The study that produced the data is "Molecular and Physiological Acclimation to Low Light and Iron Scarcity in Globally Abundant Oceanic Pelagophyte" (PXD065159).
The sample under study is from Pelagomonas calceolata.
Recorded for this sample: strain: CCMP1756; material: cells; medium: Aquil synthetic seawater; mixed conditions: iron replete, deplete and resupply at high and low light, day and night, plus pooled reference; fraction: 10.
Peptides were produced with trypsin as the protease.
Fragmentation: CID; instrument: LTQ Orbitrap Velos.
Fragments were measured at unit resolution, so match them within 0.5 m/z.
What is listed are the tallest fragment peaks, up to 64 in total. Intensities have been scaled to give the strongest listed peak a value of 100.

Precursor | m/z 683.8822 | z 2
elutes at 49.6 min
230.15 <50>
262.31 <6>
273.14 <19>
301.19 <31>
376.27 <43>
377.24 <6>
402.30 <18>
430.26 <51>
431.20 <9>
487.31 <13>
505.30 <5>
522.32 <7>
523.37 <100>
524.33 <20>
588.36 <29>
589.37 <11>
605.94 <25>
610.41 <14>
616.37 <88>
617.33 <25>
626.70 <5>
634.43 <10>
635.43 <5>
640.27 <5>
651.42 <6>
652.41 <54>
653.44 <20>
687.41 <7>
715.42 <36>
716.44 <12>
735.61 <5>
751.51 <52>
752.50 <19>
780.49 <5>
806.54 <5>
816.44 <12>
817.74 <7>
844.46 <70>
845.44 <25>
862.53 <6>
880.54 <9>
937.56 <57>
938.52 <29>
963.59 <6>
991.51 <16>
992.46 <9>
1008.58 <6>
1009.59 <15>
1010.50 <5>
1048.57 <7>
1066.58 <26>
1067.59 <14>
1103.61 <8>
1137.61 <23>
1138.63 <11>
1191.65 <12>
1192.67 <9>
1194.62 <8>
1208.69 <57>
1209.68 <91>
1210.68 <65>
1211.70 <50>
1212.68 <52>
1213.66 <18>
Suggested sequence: (tmt)-AEGEVEFK(tmt)
Reliability: 99%
Alternatives: -
Calculated monoisotopic mass: 1365.7546 Da | Error: -3.5 ppm | Intensity explained: 62% | Protein: Histidine kinase/HSP90-like ATPase domain-containing protein (PECAL_1P33710, A0A8J2SFG5) | Protein positions: 330-337 | Neutral mass: 1365.750 Da | Residues whose order the peaks leave open: none
Fragment matches: {"a1": 273.14, "b1": 301.19, "y1": 376.27, "y1 M+1": 377.24, "a2": 402.30, "b2": 430.26, "b2 M+1": 431.20, "b3": 487.31, "y2-H2O": 505.30, "y2": 523.37, "y2 M+1": 524.33, "a4": 588.36, "b4": 616.37, "b4 M+1": 617.33, "y3-H2O": 634.43, "y3": 652.41, "y3 M+1": 653.44, "a5": 687.41, "b5": 715.42, "b5 M+1": 716.44, "y4": 751.51, "y4 M+1": 752.50, "a6": 816.44, "b6": 844.46, "b6 M+1": 845.44, "y5-H2O": 862.53, "y5": 880.54, "y6": 937.56, "y6 M+1": 938.52, "a7": 963.59, "b7": 991.51, "b7 M+1": 992.46, "y7-H2O": 1048.57, "y7": 1066.58, "y7 M+1": 1067.59}